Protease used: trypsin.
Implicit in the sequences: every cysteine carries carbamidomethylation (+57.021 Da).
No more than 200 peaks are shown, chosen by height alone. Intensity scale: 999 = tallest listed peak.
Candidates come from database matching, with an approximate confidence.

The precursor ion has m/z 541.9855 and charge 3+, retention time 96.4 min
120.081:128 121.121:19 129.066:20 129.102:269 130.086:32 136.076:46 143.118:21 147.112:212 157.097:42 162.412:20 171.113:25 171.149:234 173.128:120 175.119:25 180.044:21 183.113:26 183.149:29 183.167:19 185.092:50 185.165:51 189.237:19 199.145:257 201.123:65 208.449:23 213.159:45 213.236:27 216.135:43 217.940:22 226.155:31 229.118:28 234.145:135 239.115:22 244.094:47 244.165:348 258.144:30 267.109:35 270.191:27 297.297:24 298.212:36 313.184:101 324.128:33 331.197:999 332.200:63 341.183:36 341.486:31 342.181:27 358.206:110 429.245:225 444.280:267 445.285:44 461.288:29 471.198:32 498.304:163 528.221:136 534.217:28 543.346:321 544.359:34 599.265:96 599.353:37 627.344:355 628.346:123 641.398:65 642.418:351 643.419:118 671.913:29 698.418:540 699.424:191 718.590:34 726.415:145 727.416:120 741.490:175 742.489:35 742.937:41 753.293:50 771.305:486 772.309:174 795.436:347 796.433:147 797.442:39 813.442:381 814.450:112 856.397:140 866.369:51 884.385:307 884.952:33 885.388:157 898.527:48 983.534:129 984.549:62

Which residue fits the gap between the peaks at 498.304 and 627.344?
The peaks are 129.040 apart, matching glutamate (E) with residue mass 129.043.

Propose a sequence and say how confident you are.
LRIDEVSIGVIANPK
Reliability: 99%

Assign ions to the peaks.
129.102	y1-H2O
130.086	y1-NH3
147.112	y1
226.155	y2-H2O
244.165	y2
258.144	int SIG
270.191	b2
341.183	y3-NH3
358.206	y3
429.245	y4
498.304	b4
599.353	a5
627.344	b5
628.346	b5 13C
641.398	y6
698.418	y7
699.424	y7 13C
726.415	b6
727.416	b6 13C
795.436	b7-H2O
796.433	b7-H2O 13C
797.442	b7-H2O 13C2
813.442	b7
814.450	b7 13C
898.527	y9
Probable co-eluting peptide: HEGFGADGLVVVLPSK (3+), giving y2 234.145, b2 267.109, b3 324.128, y3 331.197, y4 444.280, b4 471.198, b5 528.221, y5 543.346, y6 642.418, b8 771.305, b9 884.385